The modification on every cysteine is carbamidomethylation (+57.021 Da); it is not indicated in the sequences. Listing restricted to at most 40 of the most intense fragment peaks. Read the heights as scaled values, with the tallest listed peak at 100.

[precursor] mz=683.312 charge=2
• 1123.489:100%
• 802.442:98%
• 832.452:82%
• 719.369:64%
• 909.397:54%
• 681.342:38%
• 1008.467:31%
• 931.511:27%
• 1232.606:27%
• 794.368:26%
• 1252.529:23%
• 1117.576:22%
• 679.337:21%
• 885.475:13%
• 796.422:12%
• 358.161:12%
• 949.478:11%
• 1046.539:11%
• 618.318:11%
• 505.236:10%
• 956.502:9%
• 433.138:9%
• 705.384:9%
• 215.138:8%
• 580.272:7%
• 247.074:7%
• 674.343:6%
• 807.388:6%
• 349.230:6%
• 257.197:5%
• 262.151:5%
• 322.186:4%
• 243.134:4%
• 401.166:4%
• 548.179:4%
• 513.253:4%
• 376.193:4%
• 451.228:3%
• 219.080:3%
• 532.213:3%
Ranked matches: {"LEDVDDVEEFR": 0.99}
Intensity explained: 37% | Backbone bonds with an ion: 9 of 10 | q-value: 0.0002 | Precursor neutral mass: 1364.609 Da
Peak identities: 1123.489 (y9); 909.397 (y7); 1008.467 (y8); 794.368 (y6); 1252.529 (y10); 679.337 (y5); 358.161 (b3); 215.138 (a2); 580.272 (y4); 322.186 (y2); 243.134 (b2); 451.228 (y3)

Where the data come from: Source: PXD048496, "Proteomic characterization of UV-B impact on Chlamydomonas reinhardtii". The sample is from Chlamydomonas reinhardtii. Recorded for this sample: material: cells, membrane-enriched pellet; treatment: UV-B; time: 16 h; medium: High Salt Medium. Cleavage enzyme: trypsin. MS used: Q Exactive HF.